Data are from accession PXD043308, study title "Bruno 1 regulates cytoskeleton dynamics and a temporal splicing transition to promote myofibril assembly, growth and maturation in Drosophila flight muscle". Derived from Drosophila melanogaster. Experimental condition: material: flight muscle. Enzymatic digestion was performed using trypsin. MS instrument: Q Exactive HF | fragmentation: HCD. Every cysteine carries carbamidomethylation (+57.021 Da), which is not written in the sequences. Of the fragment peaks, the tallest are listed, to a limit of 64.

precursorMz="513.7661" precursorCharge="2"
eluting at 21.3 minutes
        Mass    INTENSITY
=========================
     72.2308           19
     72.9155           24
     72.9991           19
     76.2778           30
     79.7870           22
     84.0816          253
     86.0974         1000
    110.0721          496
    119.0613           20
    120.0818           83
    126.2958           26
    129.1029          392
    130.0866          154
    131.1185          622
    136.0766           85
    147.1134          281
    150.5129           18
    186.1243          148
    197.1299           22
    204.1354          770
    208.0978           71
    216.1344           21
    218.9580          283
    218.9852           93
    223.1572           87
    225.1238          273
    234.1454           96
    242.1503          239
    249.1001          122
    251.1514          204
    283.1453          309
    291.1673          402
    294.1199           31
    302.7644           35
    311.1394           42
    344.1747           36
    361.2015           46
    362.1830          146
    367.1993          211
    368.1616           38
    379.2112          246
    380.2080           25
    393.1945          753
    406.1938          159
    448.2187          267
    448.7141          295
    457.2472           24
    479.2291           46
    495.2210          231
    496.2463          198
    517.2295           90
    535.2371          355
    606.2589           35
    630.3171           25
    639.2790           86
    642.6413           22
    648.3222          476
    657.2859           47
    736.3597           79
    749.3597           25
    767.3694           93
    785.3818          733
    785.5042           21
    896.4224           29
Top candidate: LQHLEDGSK
Confidence: confident
Precursor mass error: +3.4 ppm
Matched intensity: 68%
Bond coverage: 7 of 8
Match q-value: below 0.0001
Protein: Titin (sls, Q9I7U4)
Protein positions: 1668-1676
Measured neutral mass: 1025.518 Da
Ion assignments:
| m/z | ion |
|---|---|
| 84.08 | immonium K-NH3 |
| 86.10 | immonium L/I |
| 110.07 | immonium H |
| 129.10 | y1-H2O |
| 130.09 | y1-NH3 |
| 147.11 | y1 |
| 216.13 | y2-H2O |
| 223.16 | int(HL-CO) |
| 225.12 | b2-NH3 |
| 234.15 | y2 |
| 242.15 | b2 |
| 251.15 | int(HL) |
| 291.17 | y3 |
| 361.20 | b3-H2O |
| 362.18 | b3-NH3 |
| 379.21 | b3 |
| 393.19 | y7^2+ |
| 406.19 | y4 |
| 448.22 | y8-H2O^2+ |
| 448.71 | y8-NH3^2+ |
| 495.22 | int(HLED) |
| 517.23 | y5-H2O |
| 535.24 | y5 |
| 630.32 | y6-H2O |
| 648.32 | y6 |
| 736.36 | b6 |
| 767.37 | y7-H2O |
| 785.38 | y7 |
| 896.42 | y8-NH3 |